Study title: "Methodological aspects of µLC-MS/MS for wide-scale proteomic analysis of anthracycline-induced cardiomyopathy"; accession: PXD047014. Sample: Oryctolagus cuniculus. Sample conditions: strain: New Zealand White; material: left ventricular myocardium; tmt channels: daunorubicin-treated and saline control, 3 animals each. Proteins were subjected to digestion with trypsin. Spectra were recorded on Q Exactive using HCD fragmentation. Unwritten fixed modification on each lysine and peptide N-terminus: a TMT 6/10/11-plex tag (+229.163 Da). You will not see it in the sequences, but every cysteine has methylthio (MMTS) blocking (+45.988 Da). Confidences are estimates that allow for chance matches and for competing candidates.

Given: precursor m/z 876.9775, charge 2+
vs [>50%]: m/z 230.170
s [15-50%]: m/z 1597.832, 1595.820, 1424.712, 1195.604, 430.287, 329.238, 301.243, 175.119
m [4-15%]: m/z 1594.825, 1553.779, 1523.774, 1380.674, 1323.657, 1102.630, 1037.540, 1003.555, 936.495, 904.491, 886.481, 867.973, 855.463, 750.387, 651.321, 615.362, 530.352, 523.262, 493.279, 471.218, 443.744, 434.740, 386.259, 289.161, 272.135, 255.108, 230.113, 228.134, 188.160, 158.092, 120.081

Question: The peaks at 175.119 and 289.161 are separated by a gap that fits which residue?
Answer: It works out to 114.042, which fits asparagine (N) (residue mass 114.043).

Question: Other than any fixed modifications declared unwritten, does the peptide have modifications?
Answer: No reportable modification.

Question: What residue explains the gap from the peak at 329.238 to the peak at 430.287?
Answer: A residue mass of 101.048, that of threonine (T), matches the observed gap of 101.049.

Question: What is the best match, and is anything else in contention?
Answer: VTQGTTSVVQSFNR
Match probability: 0.99
Also possible: none

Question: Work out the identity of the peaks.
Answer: 120.081 imm(F); 158.092 y1-NH3; 175.119 y1; 228.134 VQ internal; 230.113 TQ internal; 230.170 cleaved tag; 272.135 y2-NH3; 289.161 y2; 301.243 a1; 329.238 b1; 430.287 b2; 523.262 y4; 530.352 a3; 615.362 b4; 651.321 y5; 750.387 y6; 867.973 parent-H2O(2+); 886.481 b7-H2O; 904.491 b7; 936.495 y8; 1003.555 b8; 1037.540 y9; 1102.630 b9; 1195.604 y11; 1323.657 y12; 1424.712 y13

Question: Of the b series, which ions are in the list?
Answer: b1, b2, b4, b7, b8 and b9.

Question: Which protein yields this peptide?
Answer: Ig kappa-b4 chain C region (P01840), residues 87 to 100 (shared; other genes: 20).